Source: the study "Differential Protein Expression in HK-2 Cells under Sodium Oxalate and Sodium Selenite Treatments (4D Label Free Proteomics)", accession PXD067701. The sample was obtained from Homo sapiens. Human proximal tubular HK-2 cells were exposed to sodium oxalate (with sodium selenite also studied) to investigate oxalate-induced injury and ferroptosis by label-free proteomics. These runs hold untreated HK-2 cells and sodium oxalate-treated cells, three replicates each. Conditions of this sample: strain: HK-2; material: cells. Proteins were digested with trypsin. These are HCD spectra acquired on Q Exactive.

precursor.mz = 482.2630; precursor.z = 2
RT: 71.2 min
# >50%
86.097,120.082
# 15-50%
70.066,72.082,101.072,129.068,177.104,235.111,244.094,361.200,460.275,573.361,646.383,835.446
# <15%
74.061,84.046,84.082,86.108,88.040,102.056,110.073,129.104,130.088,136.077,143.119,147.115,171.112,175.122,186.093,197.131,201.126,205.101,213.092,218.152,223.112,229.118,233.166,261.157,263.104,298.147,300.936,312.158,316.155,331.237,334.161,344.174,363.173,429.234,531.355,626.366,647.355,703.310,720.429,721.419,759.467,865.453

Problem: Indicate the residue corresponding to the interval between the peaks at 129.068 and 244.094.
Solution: Subtraction gives 115.026, which matches the residue mass of aspartate (D) (115.027).

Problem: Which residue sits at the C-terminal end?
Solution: Arginine, R.

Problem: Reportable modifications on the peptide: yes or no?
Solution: Nope.

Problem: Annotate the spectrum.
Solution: 72.08 = Imm-V | 86.10 = Imm-L/I | 88.04 = Imm-D | 101.07 = a2 | 120.08 = Imm-F | 129.07 = b2 | 175.12 = y1 | 235.11 = internal DF-CO | 244.09 = b3 | 263.10 = internal DF | 344.17 = y2-NH3 | 361.20 = y2 | 460.28 = y3 | 573.36 = y4 | 720.43 = y5 | 835.45 = y6

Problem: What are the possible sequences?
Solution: GADFLVWR
Probability correct: 99%

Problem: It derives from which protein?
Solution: Inner nuclear membrane protein Man1 (LEMD3, Q9Y2U8), residues 739 to 746.

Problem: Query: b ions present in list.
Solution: b2 and b3.

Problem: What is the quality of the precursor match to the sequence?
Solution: Expected m/z 482.2560; deviation +14.6 ppm.